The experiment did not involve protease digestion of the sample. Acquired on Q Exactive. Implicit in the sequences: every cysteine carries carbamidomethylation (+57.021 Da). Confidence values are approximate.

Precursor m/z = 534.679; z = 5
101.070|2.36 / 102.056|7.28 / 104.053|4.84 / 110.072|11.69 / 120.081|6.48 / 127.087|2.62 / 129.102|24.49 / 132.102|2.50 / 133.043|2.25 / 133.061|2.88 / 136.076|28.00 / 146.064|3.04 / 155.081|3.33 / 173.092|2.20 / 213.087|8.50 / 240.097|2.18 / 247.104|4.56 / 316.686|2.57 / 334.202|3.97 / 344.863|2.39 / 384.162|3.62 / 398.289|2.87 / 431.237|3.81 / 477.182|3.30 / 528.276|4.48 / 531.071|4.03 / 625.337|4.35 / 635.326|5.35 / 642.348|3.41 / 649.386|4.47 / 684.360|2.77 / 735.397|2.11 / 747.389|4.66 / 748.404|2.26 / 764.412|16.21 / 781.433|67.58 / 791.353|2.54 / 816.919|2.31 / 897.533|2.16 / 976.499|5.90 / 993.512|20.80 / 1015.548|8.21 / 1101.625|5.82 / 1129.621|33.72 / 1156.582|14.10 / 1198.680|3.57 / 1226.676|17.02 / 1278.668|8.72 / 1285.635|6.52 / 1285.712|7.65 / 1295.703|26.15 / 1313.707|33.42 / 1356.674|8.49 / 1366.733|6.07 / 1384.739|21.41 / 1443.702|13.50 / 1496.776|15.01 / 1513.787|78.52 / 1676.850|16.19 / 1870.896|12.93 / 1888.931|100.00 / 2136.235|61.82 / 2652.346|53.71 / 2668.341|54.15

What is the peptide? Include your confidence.
ASERRRLYPPSAEYPDLRKHNN [very strong]

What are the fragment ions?
b16+	1888.93
b13+	1513.79
b9+	1129.62
b11+	1313.71
Y immonium	136.08
b11-H2O+	1295.70
b12+	1384.74
y8+	993.51
b10+	1226.68
y6-NH3+	764.41
b14+	1676.85
b13-NH3+	1496.78
y9+	1156.58
y12+	1443.70
H immonium	110.07
internal-PD	213.09
y11+	1356.67
b8-NH3+	1015.55
a11+	1285.71
E immonium	102.06
y10+	1285.64
b12-H2O+	1366.73
y8-NH3+	976.50
a9+	1101.63
y2+	247.10
precursor-H2O^5	531.07
y3+	384.16
a10+	1198.68
y1+	133.06
internal-LRK	398.29
b12-NH3++	684.36
b8+++	344.86